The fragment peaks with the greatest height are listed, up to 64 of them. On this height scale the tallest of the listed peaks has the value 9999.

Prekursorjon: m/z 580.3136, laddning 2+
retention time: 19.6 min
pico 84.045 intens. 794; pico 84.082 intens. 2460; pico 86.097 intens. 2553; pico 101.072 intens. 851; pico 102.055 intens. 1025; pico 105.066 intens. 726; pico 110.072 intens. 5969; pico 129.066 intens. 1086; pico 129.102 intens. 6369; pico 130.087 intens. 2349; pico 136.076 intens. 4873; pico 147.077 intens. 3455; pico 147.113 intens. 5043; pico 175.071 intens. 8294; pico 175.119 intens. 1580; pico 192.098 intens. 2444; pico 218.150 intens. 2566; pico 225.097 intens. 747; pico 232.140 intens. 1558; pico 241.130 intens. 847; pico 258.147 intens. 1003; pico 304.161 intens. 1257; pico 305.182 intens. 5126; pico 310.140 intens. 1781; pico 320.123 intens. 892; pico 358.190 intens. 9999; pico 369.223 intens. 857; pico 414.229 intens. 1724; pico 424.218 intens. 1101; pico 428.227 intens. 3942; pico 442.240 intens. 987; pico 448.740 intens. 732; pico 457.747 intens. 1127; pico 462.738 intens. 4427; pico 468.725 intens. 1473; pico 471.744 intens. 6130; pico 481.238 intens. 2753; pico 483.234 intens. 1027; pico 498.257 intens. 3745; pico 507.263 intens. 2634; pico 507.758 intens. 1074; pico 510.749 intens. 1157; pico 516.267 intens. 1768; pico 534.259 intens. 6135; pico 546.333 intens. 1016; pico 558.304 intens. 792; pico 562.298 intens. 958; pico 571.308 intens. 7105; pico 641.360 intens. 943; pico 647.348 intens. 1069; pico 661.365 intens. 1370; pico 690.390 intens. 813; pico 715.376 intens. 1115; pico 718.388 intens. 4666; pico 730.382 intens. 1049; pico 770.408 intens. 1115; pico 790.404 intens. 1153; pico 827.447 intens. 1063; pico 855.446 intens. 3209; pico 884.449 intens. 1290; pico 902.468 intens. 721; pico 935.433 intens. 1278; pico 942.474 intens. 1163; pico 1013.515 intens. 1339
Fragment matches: 147.113 (y1 +K), 218.150 (y2 +A), 305.182 (y3 +S), 442.240 (y4 +H), 902.468 (y8), 647.348 (b5), 718.388 (b6 +A), 855.446 (b7 +H), 428.227 (b7²⁺), 942.474 (b8 +S), 471.744 (b8²⁺), 1013.515 (b9 +A), 507.263 (b9²⁺), 129.102 (y1-H2O), 130.087 (y1-NH3), 241.130 (b2-NH3), 462.738 (b8-H2O²⁺), 498.257 (b9-H2O²⁺), 690.390 (a6), 827.447 (a7), 571.308 (p-H2O²⁺), 225.097 (int HS), 84.045 (imm(E-H2O)), 84.082 (imm(K-NH3)), 86.097 (imm(L/I)), 102.055 (imm(E)), 110.072 (imm(H))
Ranked matches:
1. TREFLAHSAK (99%)
Modifications: none
Intensity explained: 52%
Source protein: THO complex subunit 3 (THOC3, Q96J01)
Position in protein: 48-57

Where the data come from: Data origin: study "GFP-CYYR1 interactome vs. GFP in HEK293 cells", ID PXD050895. organism=Homo sapiens. Sample details: strain: HEK293; material: cell lysate; extract: GFP-Trap affinity pull-down. The digestion used trypsin. Run on Q Exactive HF-X, fragmented with HCD.